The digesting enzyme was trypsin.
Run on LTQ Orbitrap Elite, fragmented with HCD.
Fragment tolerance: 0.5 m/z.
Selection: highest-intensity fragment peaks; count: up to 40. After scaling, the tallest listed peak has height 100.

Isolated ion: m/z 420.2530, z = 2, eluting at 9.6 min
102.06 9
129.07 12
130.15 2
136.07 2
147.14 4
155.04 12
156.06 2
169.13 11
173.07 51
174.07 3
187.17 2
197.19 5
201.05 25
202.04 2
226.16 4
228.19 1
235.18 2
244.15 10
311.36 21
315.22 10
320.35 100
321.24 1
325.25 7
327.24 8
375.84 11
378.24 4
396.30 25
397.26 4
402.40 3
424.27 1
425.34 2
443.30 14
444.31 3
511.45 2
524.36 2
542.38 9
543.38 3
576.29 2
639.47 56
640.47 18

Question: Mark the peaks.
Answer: 320.35 [y6^2], 639.47 [y6], 173.07 [a2], 201.05 [b2], 640.47 [y6+i], 443.30 [y4], 129.07 [y1-18], 375.84 [y7-18^2], 315.22 [y3], 244.15 [y2], 542.38 [y5], 147.14 [y1], 397.26 [b4], 226.16 [y2-18], 444.31 [y4+i], 543.38 [y5+i], 425.34 [y4-18]

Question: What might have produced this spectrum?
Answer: AEPVKAPK
Estimated probability: 0.99